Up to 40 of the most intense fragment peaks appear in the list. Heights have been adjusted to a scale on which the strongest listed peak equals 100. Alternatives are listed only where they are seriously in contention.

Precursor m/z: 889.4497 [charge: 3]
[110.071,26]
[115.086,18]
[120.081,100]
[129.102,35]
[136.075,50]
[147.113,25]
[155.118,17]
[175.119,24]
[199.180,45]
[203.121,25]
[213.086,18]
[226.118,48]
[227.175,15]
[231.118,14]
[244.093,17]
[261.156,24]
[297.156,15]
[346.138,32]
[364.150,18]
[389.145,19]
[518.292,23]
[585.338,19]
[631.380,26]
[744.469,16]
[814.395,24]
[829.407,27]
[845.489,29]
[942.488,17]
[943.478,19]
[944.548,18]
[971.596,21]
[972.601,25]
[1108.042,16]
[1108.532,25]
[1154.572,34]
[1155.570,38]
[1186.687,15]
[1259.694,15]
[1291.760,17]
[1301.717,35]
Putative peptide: LLPQAEMFEQLSNKLQQFMENK
Assignment confidence: 60%
Alternatives: none of these, probability 40%
Fragment annotation: {"147.113": "y1", "261.156": "y2", "942.488": "y15++", "1108.042": "y18++", "227.175": "b2", "129.102": "y1-H2O", "199.180": "a2", "297.156": "PQA internal", "120.081": "immonium F"}

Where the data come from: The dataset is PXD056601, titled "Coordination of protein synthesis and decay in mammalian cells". The sample was sourced from Mus musculus. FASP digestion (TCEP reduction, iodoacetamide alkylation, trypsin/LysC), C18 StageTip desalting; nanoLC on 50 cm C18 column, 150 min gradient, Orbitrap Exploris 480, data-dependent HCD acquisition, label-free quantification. Peptides were produced with trypsin as the protease. Peptides were fragmented with HCD and the spectra were recorded on Orbitrap Exploris 480.